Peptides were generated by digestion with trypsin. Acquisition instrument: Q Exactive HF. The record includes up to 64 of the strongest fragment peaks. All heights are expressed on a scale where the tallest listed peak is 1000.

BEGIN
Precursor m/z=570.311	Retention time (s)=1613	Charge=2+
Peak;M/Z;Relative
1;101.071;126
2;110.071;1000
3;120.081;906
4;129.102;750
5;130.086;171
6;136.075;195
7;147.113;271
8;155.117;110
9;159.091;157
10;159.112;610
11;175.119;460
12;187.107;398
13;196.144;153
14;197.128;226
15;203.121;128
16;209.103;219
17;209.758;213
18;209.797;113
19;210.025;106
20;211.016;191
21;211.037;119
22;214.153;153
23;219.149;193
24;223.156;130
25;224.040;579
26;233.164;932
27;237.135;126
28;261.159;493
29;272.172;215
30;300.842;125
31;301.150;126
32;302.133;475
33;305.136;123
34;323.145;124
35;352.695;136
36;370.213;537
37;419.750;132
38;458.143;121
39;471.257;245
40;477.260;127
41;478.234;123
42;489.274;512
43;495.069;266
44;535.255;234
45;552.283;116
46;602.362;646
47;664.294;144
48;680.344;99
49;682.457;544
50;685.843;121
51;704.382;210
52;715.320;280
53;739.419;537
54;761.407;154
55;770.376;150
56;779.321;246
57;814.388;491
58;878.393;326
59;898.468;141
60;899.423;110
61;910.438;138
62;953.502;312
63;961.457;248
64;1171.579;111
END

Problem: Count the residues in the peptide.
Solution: Peptide length = 10 residues.

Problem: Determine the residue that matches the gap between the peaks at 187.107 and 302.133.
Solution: Gap of 115.026 observed, consistent with residue mass 115.027 for aspartate (D).

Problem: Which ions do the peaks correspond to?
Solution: y1 = 175.119; y4 = 489.274; y5 = 602.362; y6 = 739.419; y6^2 = 370.213; y7^2 = 419.750; y8 = 953.502; y8^2 = 477.260; b2 = 187.107; b3 = 302.133; a2 = 159.112; imm. H = 110.071

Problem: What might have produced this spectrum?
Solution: SVDVHISNIR
Probability correct: 0.99
Close rivals: none in contention

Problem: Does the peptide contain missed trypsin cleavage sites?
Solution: Count: 0.